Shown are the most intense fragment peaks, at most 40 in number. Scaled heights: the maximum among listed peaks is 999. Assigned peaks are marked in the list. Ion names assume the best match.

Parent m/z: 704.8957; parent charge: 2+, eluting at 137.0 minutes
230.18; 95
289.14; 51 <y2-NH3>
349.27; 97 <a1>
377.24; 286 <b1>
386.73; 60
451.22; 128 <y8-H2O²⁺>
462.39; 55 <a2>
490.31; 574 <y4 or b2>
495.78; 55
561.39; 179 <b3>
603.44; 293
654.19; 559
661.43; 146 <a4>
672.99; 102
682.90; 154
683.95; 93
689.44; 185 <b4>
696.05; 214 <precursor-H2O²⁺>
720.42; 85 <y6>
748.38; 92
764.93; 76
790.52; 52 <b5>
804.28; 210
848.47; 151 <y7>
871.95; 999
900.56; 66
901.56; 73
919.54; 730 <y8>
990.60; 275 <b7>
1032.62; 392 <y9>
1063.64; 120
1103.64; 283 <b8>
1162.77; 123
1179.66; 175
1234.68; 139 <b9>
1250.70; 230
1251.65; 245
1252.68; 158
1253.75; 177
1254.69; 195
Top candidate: [TMT6plex]-FLAQTEALMR [very strong]
Modifications: a TMT 6/10/11-plex tag on the N-terminus | Error: +1.5 ppm | Bond coverage: 8 of 9 | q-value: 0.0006 | Species: Homo sapiens | Neutral mass: 1407.777 Da | Termini: one end was not made by the enzyme | Order taken from the database: E6-A7

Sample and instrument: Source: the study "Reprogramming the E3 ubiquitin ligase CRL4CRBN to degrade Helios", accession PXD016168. The sample derives from Homo sapiens. Recorded for this sample: run type: fraction series; strain: Jurkat; material: cells; health: T-cell acute lymphoblastic leukemia cell line; time: 4 hours; tmt channels: vehicle (DMSO) x3, ALV1 1 µM, ALV2 1 µM; fraction: 8. Proteins were proteolysed with trypsin. For these measurements the instrument was Orbitrap Fusion Lumos and fragmentation was done by CID. Fragments were measured at unit resolution, so match them within 0.5 m/z.